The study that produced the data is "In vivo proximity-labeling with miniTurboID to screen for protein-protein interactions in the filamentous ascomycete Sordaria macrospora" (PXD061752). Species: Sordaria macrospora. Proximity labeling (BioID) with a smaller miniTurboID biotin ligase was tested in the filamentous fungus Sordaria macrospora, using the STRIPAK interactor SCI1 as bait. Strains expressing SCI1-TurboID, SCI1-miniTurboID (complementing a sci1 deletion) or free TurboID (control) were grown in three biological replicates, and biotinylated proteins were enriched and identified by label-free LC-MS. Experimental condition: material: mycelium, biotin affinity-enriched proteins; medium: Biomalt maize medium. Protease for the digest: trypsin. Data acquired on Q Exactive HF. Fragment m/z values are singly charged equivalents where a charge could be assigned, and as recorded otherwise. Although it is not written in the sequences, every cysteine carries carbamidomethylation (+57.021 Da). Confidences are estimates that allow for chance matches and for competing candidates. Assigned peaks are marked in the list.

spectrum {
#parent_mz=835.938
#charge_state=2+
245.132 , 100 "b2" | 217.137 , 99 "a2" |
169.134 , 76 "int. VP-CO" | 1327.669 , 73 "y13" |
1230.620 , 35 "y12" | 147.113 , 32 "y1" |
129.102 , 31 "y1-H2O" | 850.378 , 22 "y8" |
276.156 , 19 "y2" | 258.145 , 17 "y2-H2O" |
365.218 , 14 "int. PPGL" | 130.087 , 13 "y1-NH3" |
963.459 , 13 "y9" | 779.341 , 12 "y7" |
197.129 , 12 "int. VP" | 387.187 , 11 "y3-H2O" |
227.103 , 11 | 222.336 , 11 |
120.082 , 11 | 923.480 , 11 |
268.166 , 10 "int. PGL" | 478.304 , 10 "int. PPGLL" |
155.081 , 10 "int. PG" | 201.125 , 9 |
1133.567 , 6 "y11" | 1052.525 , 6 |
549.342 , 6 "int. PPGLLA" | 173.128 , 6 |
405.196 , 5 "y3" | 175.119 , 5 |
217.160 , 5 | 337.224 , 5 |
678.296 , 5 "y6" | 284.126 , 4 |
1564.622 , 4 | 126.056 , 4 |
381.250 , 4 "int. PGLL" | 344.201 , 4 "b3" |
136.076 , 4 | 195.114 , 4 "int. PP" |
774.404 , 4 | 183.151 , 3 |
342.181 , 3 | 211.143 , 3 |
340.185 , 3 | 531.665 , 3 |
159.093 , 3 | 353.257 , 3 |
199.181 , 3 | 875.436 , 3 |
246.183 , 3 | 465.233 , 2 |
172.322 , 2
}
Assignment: LMVPPGLLATGTDEEK, high
Modified residues: none | Calculated mass: 1669.8597 Da | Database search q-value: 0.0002 | Source protein: Curved DNA-binding protein (SMACR_01860, A0A8S8ZYR5) | Organism: Sordaria macrospora | Order not shown by the fragments: L1-M2, G6-L7, G11-D13